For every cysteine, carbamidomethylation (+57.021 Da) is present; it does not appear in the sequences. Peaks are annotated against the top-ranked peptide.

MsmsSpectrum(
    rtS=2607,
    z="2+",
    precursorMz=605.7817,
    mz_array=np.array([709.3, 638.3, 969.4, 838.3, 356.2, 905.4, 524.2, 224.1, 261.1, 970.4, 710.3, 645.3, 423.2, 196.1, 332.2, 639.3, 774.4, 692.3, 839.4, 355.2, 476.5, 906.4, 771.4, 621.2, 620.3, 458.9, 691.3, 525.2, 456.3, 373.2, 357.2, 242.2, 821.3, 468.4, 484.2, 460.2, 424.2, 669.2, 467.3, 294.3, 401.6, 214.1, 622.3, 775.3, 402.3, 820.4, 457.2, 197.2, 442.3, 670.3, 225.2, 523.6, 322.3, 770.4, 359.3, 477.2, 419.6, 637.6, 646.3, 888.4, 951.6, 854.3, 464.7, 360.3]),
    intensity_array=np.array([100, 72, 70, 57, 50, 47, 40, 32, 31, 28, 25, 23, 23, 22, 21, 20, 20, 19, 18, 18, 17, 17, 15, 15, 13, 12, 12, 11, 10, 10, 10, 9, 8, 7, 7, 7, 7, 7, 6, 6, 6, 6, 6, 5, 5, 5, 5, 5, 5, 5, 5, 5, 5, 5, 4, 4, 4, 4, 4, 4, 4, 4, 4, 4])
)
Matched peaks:
322.3	y2 +M[+15.9949]R
423.2	y3 +T
524.2	y4 +T
638.3	y5 +N
709.3	y6 +A
838.3	y7 +E
969.4	y8 +M
242.2	b2 +QL
373.2	b3 +M
620.3	y5-H2O
621.2	y5-NH3
691.3	y6-H2O
692.3	y6-NH3
820.4	y7-H2O
821.3	y7-NH3
224.1	b2-H2O
355.2	b3-H2O
356.2	b3-NH3
484.2	b4-H2O
669.2	b6-H2O
770.4	b7-H2O
771.4	b7-NH3
214.1	a2
357.2	b3-NH3 M+1
424.2	y3 M+1
525.2	y4 M+1
622.3	y5-NH3 M+1
639.3	y5 M+1
710.3	y6 M+1
839.4	y7 M+1
970.4	y8 M+1
Rank 1: QLMEANTTM[+15.9949]R - almost certain, 99%
Mods: oxidation on M9 | Chemical formula: C47H83N15O18S2 | Share of listed intensity explained: 68% | Bond coverage: 7 of 9 | Protein: diguanylate cyclase (B9G79_11600, A0A1Z3N9L6) | Residues: 191-200 | Observed mass: 1209.549 Da | Residues whose order the peaks leave open: Q1-L2, M9-R10

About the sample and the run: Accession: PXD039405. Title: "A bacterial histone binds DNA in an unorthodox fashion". Recorded for this sample: organism: Bdellovibrio bacteriovorus; material: cells; extract: sucrose gradient top fraction (soluble cytosolic proteins); method: LTQ Orbitrap Velos, CID, 120 min stepped gradient. Digested with trypsin. MS/MS fragmentation: CID. MS2 resolution: low (0.5 m/z tolerance).